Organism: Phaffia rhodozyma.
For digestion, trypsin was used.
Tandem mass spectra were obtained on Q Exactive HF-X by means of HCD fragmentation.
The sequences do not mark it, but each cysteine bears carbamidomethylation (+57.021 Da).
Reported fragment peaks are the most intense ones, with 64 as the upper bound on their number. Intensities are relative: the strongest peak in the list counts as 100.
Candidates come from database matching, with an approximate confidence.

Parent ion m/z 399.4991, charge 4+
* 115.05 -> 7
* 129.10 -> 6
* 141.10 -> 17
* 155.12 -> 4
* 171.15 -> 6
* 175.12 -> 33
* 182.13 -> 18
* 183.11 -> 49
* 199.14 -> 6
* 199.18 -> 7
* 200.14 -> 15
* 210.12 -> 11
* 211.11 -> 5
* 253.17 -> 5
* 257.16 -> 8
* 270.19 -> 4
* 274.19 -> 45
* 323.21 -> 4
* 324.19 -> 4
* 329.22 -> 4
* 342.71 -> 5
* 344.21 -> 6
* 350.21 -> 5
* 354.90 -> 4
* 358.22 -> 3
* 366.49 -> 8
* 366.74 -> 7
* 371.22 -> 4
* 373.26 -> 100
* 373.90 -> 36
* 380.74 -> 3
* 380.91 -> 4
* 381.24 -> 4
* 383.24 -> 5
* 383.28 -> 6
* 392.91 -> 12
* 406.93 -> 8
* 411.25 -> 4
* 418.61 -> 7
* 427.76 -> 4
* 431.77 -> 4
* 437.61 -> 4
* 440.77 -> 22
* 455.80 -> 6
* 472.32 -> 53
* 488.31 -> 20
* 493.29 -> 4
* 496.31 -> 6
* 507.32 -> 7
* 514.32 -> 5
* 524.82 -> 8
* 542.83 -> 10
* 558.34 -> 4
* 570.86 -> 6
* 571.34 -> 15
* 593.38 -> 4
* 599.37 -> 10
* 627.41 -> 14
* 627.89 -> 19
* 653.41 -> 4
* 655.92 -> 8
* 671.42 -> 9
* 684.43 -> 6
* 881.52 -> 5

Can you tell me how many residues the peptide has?
Length: 13 residues.

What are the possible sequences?
#1 QVLIRPSSK(gg)VVVR	0.99

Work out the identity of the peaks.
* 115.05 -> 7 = ?
* 129.10 -> 6 = ?
* 141.10 -> 17 = ?
* 155.12 -> 4 = ?
* 171.15 -> 6 = internal VV-CO
* 175.12 -> 33 = y1
* 182.13 -> 18 = ?
* 183.11 -> 49 = ?
* 199.14 -> 6 = internal VV
* 199.18 -> 7 = ?
* 200.14 -> 15 = a2
* 210.12 -> 11 = b2-H2O
* 211.11 -> 5 = b2-NH3
* 253.17 -> 5 = ?
* 257.16 -> 8 = y2-NH3
* 270.19 -> 4 = internal IR
* 274.19 -> 45 = y2
* 323.21 -> 4 = b3-H2O
* 324.19 -> 4 = b3-NH3
* 329.22 -> 4 = ?
* 342.71 -> 5 = ?
* 344.21 -> 6 = ?
* 350.21 -> 5 = ?
* 354.90 -> 4 = ?
* 358.22 -> 3 = ?
* 366.49 -> 8 = ?
* 366.74 -> 7 = ?
* 371.22 -> 4 = ?
* 373.26 -> 100 = y3
* 373.90 -> 36 = ?
* 380.74 -> 3 = ?
* 380.91 -> 4 = ?
* 381.24 -> 4 = ?
* 383.24 -> 5 = ?
* 383.28 -> 6 = internal LIR
* 392.91 -> 12 = ?
* 406.93 -> 8 = ?
* 411.25 -> 4 = ?
* 418.61 -> 7 = ?
* 427.76 -> 4 = ?
* 431.77 -> 4 = ?
* 437.61 -> 4 = ?
* 440.77 -> 22 = ?
* 455.80 -> 6 = ?
* 472.32 -> 53 = y4
* 488.31 -> 20 = ?
* 493.29 -> 4 = y8(2+)
* 496.31 -> 6 = ?
* 507.32 -> 7 = ?
* 514.32 -> 5 = ?
* 524.82 -> 8 = ?
* 542.83 -> 10 = ?
* 558.34 -> 4 = ?
* 570.86 -> 6 = ?
* 571.34 -> 15 = y9(2+)
* 593.38 -> 4 = b5-NH3
* 599.37 -> 10 = ?
* 627.41 -> 14 = ?
* 627.89 -> 19 = y10(2+)
* 653.41 -> 4 = ?
* 655.92 -> 8 = ?
* 671.42 -> 9 = ?
* 684.43 -> 6 = y11(2+)
* 881.52 -> 5 = b8